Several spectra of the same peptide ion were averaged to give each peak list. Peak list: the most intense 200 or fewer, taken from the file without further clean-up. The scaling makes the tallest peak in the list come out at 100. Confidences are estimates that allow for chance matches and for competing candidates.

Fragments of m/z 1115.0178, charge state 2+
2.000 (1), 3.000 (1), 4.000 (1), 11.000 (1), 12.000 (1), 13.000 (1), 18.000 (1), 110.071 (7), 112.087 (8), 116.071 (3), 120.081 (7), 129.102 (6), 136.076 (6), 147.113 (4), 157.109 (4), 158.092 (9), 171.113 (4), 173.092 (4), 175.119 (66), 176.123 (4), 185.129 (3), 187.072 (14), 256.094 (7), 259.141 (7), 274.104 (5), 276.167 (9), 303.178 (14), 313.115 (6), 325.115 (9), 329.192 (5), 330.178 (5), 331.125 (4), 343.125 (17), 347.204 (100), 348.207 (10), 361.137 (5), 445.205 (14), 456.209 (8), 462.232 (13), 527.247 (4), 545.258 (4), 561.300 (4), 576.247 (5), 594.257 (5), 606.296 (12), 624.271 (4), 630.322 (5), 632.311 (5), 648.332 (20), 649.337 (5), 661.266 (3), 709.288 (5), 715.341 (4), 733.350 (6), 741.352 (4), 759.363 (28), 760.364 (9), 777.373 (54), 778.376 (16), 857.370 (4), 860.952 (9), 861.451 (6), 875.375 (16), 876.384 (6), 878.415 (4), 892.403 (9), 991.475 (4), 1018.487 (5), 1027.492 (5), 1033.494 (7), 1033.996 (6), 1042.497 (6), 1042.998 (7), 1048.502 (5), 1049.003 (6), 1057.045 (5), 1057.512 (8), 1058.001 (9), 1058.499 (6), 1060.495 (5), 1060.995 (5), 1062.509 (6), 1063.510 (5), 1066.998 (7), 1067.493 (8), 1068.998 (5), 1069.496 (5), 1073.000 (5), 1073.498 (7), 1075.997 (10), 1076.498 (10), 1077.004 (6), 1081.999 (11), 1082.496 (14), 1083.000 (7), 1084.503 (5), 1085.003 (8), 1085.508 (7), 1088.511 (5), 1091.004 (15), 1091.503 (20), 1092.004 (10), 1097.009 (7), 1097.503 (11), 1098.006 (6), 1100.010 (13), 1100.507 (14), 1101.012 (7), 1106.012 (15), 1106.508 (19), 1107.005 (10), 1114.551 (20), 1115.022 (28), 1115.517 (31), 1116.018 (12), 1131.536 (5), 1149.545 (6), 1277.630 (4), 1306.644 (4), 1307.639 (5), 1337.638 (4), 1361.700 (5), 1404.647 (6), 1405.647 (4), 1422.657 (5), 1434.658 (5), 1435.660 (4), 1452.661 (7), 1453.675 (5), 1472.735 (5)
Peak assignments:
175.119 y1
276.167 y2
347.204 y3
462.232 y4
561.300 y5
648.332 y6
777.373 y7
892.403 y8
991.475 y9
1062.509 y10
1149.545 y11
1361.700 y13
878.415 y17++
1057.512 y21++
187.072 b2
274.104 b3
361.137 b4
545.258 b6
1337.638 b14
1452.661 b15
157.109 y1-H2O
158.092 y1-NH3
259.141 y2-NH3
329.192 y3-H2O
330.178 y3-NH3
445.205 y4-NH3
630.322 y6-H2O
759.363 y7-H2O
875.375 y8-NH3
1131.536 y11-H2O
1048.502 y21-H2O++
256.094 b3-H2O
343.125 b4-H2O
456.209 b5-H2O
527.247 b6-H2O
1434.658 b15-H2O
1106.012 parent-H2O++
1115.022 parent++
171.113 AV internal
173.092 AT internal
185.129 IA internal
112.087 Imm-R-NH3
176.123 y1 isotope
348.207 y3 isotope
649.337 y6 isotope
760.364 y7-H2O isotope
778.376 y7 isotope
876.384 y8-NH3 isotope
1049.003 y21-H2O++ isotope
1058.001 y21++ isotope
1058.499 y21++ 2nd isotope
1063.510 y10 isotope
1106.508 parent-H2O++ isotope
1107.005 parent-H2O++ 2nd isotope
1115.517 parent++ isotope
1116.018 parent++ 2nd isotope
1435.660 b15-H2O isotope
1453.675 b15 isotope
Proposed peptide: DASSIAVGEVISAVDESVDATR, carrying a potassium ion in place of a proton (+37.956 Da) at an undetermined site
ID confidence: secure, 99%
From protein: HTH-type transcriptional regulator IscR (iscR, P0AGK8) | Position in protein: 70-91 | Organism: Escherichia coli

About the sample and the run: Taxon: Escherichia coli. Note that fragmentation was by HCD.